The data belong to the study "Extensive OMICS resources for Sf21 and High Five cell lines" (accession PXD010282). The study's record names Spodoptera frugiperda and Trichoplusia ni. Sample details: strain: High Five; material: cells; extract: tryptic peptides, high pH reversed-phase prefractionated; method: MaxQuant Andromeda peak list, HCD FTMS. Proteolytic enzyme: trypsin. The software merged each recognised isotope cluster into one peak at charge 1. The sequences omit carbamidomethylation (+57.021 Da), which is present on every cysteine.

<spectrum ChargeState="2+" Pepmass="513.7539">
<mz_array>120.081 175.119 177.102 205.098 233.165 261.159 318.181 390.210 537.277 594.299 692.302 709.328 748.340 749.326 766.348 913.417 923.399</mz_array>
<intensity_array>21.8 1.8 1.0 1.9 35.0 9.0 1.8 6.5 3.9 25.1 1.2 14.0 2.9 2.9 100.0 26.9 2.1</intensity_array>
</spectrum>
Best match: LFGN[+0.9840]GFGASR
Certainty: 0.99
Modified residues: deamidation on N4; Elemental formula: C46H67N13O14; Calculated mass: 1025.4930 Da; Precursor mass error: +0.2 ppm; Cleavages seen: 7 of 9; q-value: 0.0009; Neutral mass: 1025.493 Da; Order taken from the database: G7-S9
What each peak is: 175.119 = y1, 390.210 = y4, 537.277 = y5, 594.299 = y6, 709.328 = y7, 766.348 = y8, 913.417 = y9, 261.159 = b2, 318.181 = b3, 692.302 = y7-NH3, 749.326 = y8-NH3, 233.165 = a2, 177.102 = internal FG-CO, 205.098 = internal FG, 120.081 = F immonium